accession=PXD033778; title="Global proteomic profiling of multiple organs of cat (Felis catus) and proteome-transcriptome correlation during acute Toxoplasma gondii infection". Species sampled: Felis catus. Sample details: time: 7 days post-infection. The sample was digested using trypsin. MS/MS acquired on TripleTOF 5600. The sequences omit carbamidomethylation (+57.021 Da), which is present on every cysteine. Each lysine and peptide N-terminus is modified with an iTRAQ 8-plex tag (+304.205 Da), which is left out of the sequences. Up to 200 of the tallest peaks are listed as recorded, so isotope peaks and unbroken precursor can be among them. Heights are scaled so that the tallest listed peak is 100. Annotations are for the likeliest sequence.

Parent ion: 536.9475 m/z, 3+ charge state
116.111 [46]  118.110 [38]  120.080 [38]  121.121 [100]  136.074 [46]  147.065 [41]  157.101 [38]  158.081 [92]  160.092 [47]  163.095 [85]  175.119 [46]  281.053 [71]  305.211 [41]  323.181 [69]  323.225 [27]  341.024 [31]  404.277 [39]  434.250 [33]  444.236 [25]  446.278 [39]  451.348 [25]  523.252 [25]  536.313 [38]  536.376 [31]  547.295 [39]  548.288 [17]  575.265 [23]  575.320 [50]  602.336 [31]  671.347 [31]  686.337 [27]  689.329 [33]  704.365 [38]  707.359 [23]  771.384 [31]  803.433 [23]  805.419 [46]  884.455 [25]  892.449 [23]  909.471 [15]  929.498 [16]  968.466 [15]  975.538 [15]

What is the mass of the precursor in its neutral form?
Multiplying (m/z − 1.00728) by 3 gives a neutral mass of 1607.821 Da.

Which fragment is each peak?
[(175.119, "y1 +R"), (446.278, "y4 +ASL"), (575.320, "y5 +E"), (704.365, "y6 +E"), (805.419, "y7 +T"), (404.277, "b1 +V"), (686.337, "y6-H2O"), (884.455, "y8-H2O"), (602.336, "b3-H2O"), (116.111, "tag reporter"), (118.110, "tag reporter"), (121.121, "tag reporter")]

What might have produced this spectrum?
  VESSPTEEASLR (very high, 99%)

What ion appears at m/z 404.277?
It is b1 at m/z 404.277: the first residue (V), charge 1+.